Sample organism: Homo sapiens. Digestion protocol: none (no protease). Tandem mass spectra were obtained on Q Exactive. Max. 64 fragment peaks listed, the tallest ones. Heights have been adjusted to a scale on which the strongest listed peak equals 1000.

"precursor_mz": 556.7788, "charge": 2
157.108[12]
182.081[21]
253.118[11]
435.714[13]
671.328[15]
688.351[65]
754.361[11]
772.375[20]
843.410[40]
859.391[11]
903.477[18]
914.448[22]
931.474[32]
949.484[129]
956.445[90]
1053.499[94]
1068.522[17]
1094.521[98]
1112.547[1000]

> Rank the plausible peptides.
1) RPYRDTAAY [99%]

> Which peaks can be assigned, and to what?
y1 (182.081); y2 (253.118); b5-NH3 (671.328); b5 (688.351); b6-NH3 (772.375); b7-NH3 (843.410); y7 (859.391); a8 (903.477); b8-NH3 (914.448); b8 (931.474); y8 (956.445); prec (1112.547)

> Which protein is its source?
Protein FMC1 homolog (FMC1, Q96HJ9), residues 27 to 35.

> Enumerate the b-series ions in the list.
b5 and b8.

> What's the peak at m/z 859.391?
Peak at m/z 859.391, assigned y7: the last 7 residues (YRDTAAY), charge 1+.